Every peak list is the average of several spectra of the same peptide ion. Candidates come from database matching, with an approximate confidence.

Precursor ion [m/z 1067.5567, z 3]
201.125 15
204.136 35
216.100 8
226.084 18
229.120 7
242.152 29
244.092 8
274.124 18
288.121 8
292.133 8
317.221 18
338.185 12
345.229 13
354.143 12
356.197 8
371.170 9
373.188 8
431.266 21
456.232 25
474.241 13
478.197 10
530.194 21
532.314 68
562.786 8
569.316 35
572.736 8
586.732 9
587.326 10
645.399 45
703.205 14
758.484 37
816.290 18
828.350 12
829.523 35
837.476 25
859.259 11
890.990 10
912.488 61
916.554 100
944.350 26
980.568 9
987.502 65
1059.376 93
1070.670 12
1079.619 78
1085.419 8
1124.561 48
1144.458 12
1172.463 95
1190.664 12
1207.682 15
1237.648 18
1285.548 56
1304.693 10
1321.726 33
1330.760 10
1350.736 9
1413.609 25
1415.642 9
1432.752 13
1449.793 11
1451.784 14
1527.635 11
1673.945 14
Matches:
- IIGRTVHCC(+57.02)ELQDILQNQYSALITNIGK (confidence 90%)
Calculated mass: 3199.6482 Da
Source protein: Hydrogenase-2 large chain (hybC, P0ACE0)
Position in protein: 425-452
Taxon: Escherichia coli
Interpreted peaks:
| m/z | ion |
|---|---|
| 204.136 | y2 |
| 317.221 | y3 |
| 338.185 | int. TVH |
| 356.197 | int. LQN |
| 371.170 | int. QNQ |
| 431.266 | y4 |
| 532.314 | y5 |
| 645.399 | y6 |
| 758.484 | y7 |
| 829.523 | y8 |
| 916.554 | y9 |
| 1079.619 | y10 |
| 1190.664 | y11-NH3 |
| 1207.682 | y11 |
| 1304.693 | y12-NH3 |
| 1321.726 | y12 |
| 1432.752 | y13-NH3 |
| 1449.793 | y13 |

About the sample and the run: The sample is from Escherichia coli. Fragmentation type: HCD.